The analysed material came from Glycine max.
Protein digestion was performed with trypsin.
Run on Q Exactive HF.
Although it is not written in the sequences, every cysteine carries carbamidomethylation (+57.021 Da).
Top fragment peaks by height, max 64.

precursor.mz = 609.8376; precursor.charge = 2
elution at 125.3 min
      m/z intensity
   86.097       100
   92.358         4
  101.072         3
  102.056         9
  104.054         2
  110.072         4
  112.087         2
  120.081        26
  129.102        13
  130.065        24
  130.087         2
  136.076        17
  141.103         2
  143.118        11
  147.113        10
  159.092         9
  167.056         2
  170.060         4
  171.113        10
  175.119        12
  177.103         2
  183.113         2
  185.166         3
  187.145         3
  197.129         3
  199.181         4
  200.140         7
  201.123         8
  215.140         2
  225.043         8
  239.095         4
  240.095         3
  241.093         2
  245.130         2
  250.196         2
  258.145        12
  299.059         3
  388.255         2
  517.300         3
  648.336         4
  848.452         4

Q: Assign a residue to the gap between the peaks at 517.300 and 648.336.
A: The observed gap, 131.036, agrees with the residue mass of methionine (M), 131.040.

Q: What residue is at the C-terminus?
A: K, that is, lysine.

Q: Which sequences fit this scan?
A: {"SGLLSIMEGLAK": "strong"}

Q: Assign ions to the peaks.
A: {"imm(L/I)": 86.097, "imm(E)": 102.056, "imm(M)": 104.054, "y1-H2O": 129.102, "y1-NH3": 130.087, "internal-GL-CO": 143.118, "y1": 147.113, "internal-GL": 171.113, "y2-H2O": 200.140, "y2-NH3": 201.123, "internal-IM": 245.130, "b3": 258.145, "y4": 388.255, "y5": 517.300, "y6": 648.336, "y8": 848.452}

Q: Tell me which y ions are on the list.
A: y1, y4, y5, y6 and y8.

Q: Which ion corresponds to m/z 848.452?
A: m/z 848.452 represents y8, namely the last 8 residues (SIMEGLAK), charge 1+.